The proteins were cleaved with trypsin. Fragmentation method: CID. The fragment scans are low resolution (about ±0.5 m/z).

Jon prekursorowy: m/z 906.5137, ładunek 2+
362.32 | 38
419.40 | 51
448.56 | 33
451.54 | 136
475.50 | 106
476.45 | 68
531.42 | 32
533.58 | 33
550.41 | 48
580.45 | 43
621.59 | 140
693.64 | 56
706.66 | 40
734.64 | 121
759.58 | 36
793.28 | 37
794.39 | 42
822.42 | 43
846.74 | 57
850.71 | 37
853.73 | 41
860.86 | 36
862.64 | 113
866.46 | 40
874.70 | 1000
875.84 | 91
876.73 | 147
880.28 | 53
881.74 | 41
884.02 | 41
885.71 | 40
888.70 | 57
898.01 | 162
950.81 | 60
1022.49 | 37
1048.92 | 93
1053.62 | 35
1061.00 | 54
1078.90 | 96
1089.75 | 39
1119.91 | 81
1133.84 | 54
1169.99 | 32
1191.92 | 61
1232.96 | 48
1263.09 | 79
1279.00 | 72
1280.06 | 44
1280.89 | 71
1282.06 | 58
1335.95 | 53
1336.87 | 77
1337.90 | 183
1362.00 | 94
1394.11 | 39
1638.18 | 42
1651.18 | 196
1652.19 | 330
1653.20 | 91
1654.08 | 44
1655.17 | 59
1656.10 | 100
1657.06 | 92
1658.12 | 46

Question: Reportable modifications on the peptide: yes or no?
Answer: Yes, namely a TMTpro tag on the N-terminus and a TMTpro tag on K10.

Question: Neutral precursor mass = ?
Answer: It comes to 1811.013 Da, via (m/z − 1.00728) × 2.

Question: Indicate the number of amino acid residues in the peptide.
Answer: The peptide is 10 residues long.

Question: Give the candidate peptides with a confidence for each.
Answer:
- (+304.21)-NMAIQQELEK(+304.21) [99%]

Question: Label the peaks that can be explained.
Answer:
ion	m/z
y1 +K(+304.21)	451.54
y2 +E	580.45
y3 +L	693.64
y5 +QE	950.81
y6 +Q	1078.90
y7 +I	1191.92
y8 +A	1263.09
y9 +M	1394.11
b1 +(+304.21)-N	419.40
b2 +M	550.41
b3 +A	621.59
b4 +I	734.64
b5 +Q	862.64
b7 +QE	1119.91
b8 +L	1232.96
b9 +E	1362.00
b2-NH3	533.58
a4	706.66
parent-H2O(2+)	898.01

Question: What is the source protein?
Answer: STAM-binding protein (STAMBP, O95630), residues 135 to 144.

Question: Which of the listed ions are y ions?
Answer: y1, y2, y3, y5, y6, y7, y8 and y9.

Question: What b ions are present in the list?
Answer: b1, b2, b3, b4, b5, b7, b8 and b9.

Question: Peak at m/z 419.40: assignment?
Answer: The peak at m/z 419.40 belongs to b1, i.e. the first residue (N), charge 1+.